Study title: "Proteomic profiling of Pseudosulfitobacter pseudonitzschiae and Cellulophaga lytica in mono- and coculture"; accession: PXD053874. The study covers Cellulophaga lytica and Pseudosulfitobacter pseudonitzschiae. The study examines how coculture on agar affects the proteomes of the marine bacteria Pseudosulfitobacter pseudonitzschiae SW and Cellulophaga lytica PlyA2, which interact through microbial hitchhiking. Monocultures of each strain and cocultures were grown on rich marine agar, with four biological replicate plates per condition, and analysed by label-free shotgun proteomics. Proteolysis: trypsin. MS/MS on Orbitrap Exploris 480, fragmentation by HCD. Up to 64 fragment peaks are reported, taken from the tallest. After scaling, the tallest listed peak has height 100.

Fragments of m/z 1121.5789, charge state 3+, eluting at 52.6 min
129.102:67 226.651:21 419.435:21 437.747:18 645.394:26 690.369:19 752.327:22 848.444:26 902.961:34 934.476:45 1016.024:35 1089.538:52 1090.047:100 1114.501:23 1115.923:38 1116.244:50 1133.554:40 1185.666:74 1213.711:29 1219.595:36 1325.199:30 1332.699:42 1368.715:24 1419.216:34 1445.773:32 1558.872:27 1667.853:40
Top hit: KLGDLYLEDGDILLHGDYFPGSWLATVGGLK - 90%
Mods: none; Theoretical neutral mass: 3361.7234 Da; Precursor error: -2.5 ppm; Bond coverage: 9 of 30; From protein: Aminoglycoside phosphotransferase (Celly_1374, F0RHT7); Location: 207-237
Peak identities:
129.102 → y1-H2O
645.394 → y7
690.369 → b6
848.444 → b15^2
902.961 → y17^2
934.476 → b17^2
1016.024 → b18^2
1089.538 → b19^2
1090.047 → b19^2+i
1115.923 → precursor-NH3^3
1185.666 → y12
1219.595 → b11
1445.773 → b13
1667.853 → y16